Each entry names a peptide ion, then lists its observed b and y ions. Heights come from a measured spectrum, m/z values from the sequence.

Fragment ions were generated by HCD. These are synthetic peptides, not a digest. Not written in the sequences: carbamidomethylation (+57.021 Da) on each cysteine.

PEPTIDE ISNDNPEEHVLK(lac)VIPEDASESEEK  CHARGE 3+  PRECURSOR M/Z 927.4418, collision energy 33
- 147.1128, 4 "y1"
- 201.1234, 6 "b2"
- 276.1554, 4 "y2"
- 315.1663, 2 "b3"
- 430.1932, 3 "b4"
- 492.2300, 10 "y4"
- 518.7202, 2 "b9++"
- 544.2361, 5 "b5"
- 560.7357, 15 "y10++"
- 568.2543, 3 "b10++"
- 621.2726, 4 "y5"
- 624.7964, 6 "b11++"
- 708.3046, 5 "y6"
- 724.8544, 25 "b12++"
- 779.3417, 7 "y7"
- 894.3687, 9 "y8"
- 1023.4113, 7 "y9"
- 1036.4330, 6 "b9"
- 1120.4641, 100 "y10"
- 1135.5015, 17 "b10"
- 1233.5481, 9 "y11"
- 1248.5854, 25 "b11"
- 1332.6166, 4 "y12"
- 1448.7015, 7 "b12"
- 1547.7700, 7 "b13"

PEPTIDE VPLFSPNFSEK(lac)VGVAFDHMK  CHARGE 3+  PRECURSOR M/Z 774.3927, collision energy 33
- 147.1128, 15 "y1"
- 197.1284, 20 "b2"
- 278.1533, 7 "y2"
- 310.2125, 7 "b3"
- 415.2122, 26 "y3"
- 452.7209, 3 "y8++"
- 457.2809, 6 "b4"
- 502.2551, 3 "y9++"
- 530.2391, 11 "y4"
- 544.3130, 10 "b5"
- 602.3132, 2 "y10++"
- 677.3076, 20 "y5"
- 748.3447, 43 "y6"
- 755.4086, 9 "b7"
- 847.4131, 14 "y7"
- 889.4326, 13 "y15++"
- 902.4771, 8 "b8"
- 904.4346, 100 "y8"
- 932.9485, 9 "y16++"
- 989.5091, 4 "b9"
- 1003.5030, 36 "y9"
- 1118.5516, 19 "b10"
- 1203.6190, 10 "y10"
- 1318.6677, 12 "b11"
- 1332.6616, 5 "y11"
- 1419.6937, 8 "y12"
- 1566.7621, 3 "y13"

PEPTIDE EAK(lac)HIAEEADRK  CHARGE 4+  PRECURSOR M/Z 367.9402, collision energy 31
- 147.1128, 81 "y1"
- 152.1106, 100 "y2++"
- 209.6241, 4 "y3++"
- 245.1426, 28 "y4++"
- 303.2139, 21 "y2"
- 309.6639, 16 "y5++"
- 311.1663, 21 "y8+++"
- 326.1767, 5 "b5++"
- 351.1733, 23 "b9+++"
- 356.8526, 26 "y9+++"
- 374.1852, 16 "y6++"
- 409.7038, 36 "y7++"
- 418.2408, 43 "y3"
- 423.5580, 12 "y10+++"
- 466.2458, 15 "y8++"
- 489.2780, 27 "y4"
- 534.7753, 9 "y9++"
- 618.3206, 42 "y5"
- 747.3632, 16 "y6"
- 818.4003, 13 "y7"
- 851.4258, 1 "b7"

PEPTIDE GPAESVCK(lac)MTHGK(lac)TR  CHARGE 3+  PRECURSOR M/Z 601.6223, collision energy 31
- 155.0815, 58 "b2"
- 175.1190, 100 "y1"
- 226.1186, 30 "b3"
- 276.1666, 18 "y2"
- 335.6852, 1 "y5++"
- 386.2090, 7 "y6++"
- 442.1932, 1 "b5"
- 476.2827, 3 "y3"
- 533.3042, 18 "y4"
- 551.7873, 2 "y8++"
- 631.8026, 70 "y9++"
- 670.3631, 10 "y5"
- 771.4108, 14 "y6"
- 824.8927, 1 "y13++"
- 902.4512, 12 "y7"
- 1032.4489, 3 "b9"
- 1102.5674, 2 "y8"
- 1133.4966, 1 "b10"

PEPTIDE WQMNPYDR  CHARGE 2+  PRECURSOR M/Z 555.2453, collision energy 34
- 175.1190, 100 "y1"
- 290.1459, 9 "y2"
- 315.1452, 8 "b2"
- 550.2620, 17 "y4"
- 664.3049, 10 "y5"
- 795.3454, 14 "y6"